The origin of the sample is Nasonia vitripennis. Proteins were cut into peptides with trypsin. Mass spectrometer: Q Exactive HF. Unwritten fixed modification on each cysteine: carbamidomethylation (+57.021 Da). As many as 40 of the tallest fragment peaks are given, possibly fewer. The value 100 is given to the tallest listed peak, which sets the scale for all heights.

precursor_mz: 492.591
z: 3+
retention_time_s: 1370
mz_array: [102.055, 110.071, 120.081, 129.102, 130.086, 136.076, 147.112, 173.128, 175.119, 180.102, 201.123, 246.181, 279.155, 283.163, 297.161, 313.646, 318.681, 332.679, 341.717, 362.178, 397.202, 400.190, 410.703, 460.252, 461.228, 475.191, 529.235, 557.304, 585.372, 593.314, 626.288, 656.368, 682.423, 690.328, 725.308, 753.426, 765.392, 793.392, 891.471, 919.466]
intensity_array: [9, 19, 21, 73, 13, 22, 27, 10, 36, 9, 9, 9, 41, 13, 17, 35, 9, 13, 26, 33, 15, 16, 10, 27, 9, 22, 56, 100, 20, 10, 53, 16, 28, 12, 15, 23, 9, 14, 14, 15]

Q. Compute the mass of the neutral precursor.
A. The expression (m/z − 1.00728) × 3 evaluates to 1474.751 Da.

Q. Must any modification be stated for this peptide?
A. The answer is no.

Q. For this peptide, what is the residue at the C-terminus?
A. Arginine, R.

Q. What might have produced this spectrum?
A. RQDEPPPVPPTSR
Assignment confidence: confident
Not ruled out: none

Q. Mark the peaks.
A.
Imm-E	102.06
y1	175.12
y5 2+	279.16
b5 2+	313.65
b6 2+	362.18
b3	400.19
b7 2+	410.70
y4	460.25
b4	529.24
y5	557.30
b5	626.29
y6	656.37
y7	753.43
a8	891.47
b8	919.47

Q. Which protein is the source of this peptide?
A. ATP-grasp domain-containing protein (A0A7M7QMB8), residues 487 to 499.

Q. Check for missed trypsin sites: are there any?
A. 1, after R1.